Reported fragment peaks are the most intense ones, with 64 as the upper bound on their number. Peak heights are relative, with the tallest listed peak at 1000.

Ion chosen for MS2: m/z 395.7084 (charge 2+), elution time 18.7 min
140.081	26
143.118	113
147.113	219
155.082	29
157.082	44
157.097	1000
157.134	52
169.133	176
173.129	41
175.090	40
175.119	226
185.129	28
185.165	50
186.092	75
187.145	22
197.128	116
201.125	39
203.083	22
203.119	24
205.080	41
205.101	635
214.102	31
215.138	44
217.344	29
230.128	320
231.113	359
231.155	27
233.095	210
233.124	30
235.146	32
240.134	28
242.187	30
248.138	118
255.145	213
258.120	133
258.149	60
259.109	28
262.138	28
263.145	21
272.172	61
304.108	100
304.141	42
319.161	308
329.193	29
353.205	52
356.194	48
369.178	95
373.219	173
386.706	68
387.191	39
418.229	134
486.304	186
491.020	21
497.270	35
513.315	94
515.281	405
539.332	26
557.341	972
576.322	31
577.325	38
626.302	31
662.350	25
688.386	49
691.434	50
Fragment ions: y1 = 147.113 | a2 = 248.138 | b2-H2O = 258.120 | b2-NH3 = 259.109 | y2 = 262.138 | y3 = 319.161 | int(PVGD) = 369.178 | p-H2O++ = 386.706 | p-NH3++ = 387.191 | y4 = 418.229 | y5-H2O = 497.270 | y5 = 515.281 | y6 = 662.350
Interpretation: QFPVGDK (0.99)
Modifications: none; Precursor mass error: +0.2 ppm; Intensity explained: 21%; Bond coverage: 6 of 6; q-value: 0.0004; Protein: Phosphoglucomutase-1 (PGM1, Q08DP0); Taxon: Bos taurus; Stretches of unproven order: none

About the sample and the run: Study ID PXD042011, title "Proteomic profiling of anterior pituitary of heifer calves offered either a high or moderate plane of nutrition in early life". Sample: Bos taurus. Recorded for this sample: material: anterior pituitary; time: 21 weeks of age. The digestion used trypsin. For these measurements the instrument was Q Exactive HF and fragmentation was done by HCD.